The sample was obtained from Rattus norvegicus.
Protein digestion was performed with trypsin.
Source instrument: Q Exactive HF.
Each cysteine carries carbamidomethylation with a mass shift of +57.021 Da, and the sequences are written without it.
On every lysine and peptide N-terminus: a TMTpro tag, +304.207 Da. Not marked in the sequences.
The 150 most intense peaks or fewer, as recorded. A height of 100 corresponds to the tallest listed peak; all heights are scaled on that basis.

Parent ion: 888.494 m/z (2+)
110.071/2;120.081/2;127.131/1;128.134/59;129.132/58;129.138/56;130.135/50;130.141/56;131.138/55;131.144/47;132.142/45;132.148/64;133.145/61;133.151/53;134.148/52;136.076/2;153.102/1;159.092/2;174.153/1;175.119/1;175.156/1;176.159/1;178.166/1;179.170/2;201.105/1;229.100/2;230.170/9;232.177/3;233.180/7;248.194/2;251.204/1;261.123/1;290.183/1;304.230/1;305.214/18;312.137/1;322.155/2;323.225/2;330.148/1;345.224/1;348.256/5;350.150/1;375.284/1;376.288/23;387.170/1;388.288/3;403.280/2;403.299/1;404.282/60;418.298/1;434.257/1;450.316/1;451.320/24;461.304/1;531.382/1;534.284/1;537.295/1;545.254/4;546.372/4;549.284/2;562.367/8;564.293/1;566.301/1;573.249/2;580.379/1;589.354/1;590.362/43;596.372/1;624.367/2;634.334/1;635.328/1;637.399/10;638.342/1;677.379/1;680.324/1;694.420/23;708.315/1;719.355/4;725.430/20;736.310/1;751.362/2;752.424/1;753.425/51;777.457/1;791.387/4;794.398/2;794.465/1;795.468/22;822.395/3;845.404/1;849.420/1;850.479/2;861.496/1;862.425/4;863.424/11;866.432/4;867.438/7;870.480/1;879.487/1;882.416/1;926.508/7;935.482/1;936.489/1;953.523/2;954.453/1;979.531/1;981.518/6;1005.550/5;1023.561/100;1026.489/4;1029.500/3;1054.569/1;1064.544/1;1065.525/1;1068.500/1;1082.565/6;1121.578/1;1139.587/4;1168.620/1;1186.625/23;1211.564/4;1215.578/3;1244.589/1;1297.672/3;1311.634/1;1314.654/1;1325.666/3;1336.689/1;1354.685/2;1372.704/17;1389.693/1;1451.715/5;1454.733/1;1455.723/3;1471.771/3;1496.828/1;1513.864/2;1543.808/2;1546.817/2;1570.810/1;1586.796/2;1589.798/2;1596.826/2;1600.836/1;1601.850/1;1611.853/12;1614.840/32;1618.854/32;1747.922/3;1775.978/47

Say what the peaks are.
mz,ion
451.320,y1 +K
637.399,y2 +W
694.420,y3 +G
795.468,y4 +T
926.508,y5 +M
1023.561,y6 +P
1186.625,y7 +Y
1372.704,y8 +W
404.282,b1 +V
590.362,b2 +W
753.425,b3 +Y
850.479,b4 +P
981.518,b5 +M
1082.565,b6 +T
1139.587,b7 +G
1325.666,b8 +W
777.457,y4-H2O
1005.550,y6-H2O
1168.620,y7-H2O
1354.685,y8-H2O
1121.578,b7-H2O
376.288,a1
562.367,a2
725.430,a3
953.523,a5
1054.569,a6
1297.672,a8
879.487,precursor-H2O^2
1775.978,precursor
201.105,internal PM-CO
229.100,internal PM
261.123,internal YP
312.137,internal PMT-H2O
322.155,internal WY-CO
330.148,internal PMT
350.150,internal WY
387.170,internal PMTG
573.249,internal PMTGW
136.076,immonium Y
159.092,immonium W
305.214,tag ion
127.131,tag reporter
128.134,tag reporter
129.132,tag reporter
129.138,tag reporter
130.135,tag reporter
130.141,tag reporter
131.138,tag reporter
131.144,tag reporter
132.142,tag reporter
132.148,tag reporter
133.145,tag reporter
133.151,tag reporter
134.148,tag reporter

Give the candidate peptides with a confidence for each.
1) VWYPMTGWK: almost certain

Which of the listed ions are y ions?
y1, y2, y3, y4, y5, y6, y7 and y8.

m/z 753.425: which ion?
mz=753.425; ion=b3; description=the first 3 residues (VWY), charge 1+